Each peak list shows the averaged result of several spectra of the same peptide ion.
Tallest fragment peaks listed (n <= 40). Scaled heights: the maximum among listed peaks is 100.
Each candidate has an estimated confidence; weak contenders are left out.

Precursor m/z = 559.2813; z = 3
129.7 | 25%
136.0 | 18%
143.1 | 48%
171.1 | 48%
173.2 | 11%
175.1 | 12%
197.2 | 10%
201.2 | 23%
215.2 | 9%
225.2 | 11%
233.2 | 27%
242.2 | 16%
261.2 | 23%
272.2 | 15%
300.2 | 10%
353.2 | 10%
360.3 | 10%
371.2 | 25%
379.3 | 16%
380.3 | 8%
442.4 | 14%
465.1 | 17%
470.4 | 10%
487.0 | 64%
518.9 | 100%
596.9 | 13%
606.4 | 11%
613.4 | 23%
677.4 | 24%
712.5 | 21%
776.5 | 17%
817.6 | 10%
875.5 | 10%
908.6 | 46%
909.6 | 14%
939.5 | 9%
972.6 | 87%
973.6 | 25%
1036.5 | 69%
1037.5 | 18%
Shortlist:
1) VAAELGVPYVAM[Oxidation]HM[Oxidation]R - confident
PTMs: oxidation on M12 and oxidation on M14
Elemental formula: C73H118N20O21S2
Theoretical neutral mass: 1674.8222 Da
Cleavages seen: 11 of 14
Residues the ladder does not order: V1-A2, M12-M14
Fragment matches: 518.9 = y8++; 1036.5 = y8; 171.1 = b2; 143.1 = a2; 371.2 = b4; 677.4 = y5; 136.0 = imm Y; 1037.5 = y8 isotope; 776.5 = y6; 379.3 = y9+++; 242.2 = b3; 596.9 = y10++; 175.1 = y1; 606.4 = y4; 470.4 = y7++; 360.3 = b8-H2O++; 353.2 = b4-H2O; 939.5 = y7

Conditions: Source species: Zea mays. Ions fragmented via HCD. Fragments were measured at unit resolution, so match them within 0.5 m/z.